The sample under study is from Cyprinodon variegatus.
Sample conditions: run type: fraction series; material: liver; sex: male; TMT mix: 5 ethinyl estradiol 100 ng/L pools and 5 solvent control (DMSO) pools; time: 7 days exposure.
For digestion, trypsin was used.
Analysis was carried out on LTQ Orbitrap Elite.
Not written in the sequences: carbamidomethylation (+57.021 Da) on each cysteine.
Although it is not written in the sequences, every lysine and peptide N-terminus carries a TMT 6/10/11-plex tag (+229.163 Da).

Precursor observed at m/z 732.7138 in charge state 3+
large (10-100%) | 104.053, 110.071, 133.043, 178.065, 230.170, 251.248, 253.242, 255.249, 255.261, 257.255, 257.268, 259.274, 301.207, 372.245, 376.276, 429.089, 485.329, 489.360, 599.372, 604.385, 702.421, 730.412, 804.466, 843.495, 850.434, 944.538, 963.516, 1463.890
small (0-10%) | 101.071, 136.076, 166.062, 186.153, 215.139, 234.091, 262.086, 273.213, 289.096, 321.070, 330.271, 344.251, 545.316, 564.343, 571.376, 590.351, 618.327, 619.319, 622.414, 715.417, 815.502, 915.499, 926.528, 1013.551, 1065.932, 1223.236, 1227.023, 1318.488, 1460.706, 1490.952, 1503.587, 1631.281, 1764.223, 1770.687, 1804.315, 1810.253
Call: AALNMLTCCQAEDLK (confidence 99%)
Formula: C86[13C]8H160N22[15N]2O29S3
Theoretical neutral mass: 2195.1154 Da
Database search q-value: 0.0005
From protein: C-factor-like (A0A3Q2CLN1)
Location: 38-52
Organism: Cyprinodon variegatus
Neutral mass: 2195.120 Da
Stretches of unproven order: C8-Q10, A11-E12
What each peak is:
  376.276 y1
  489.360 y2
  604.385 y3
  804.466 y5
  301.207 b1
  372.245 b2
  485.329 b3
  599.372 b4
  730.412 b5
  843.495 b6
  944.538 b7
  715.417 y4-H2O
  915.499 y6-NH3
  926.528 b7-H2O
  273.213 a1
  344.251 a2
  571.376 a4
  702.421 a5
  815.502 a6
  101.071 imm. Q
  104.053 imm. M
  133.043 imm. C(cam)
  230.170 intact tag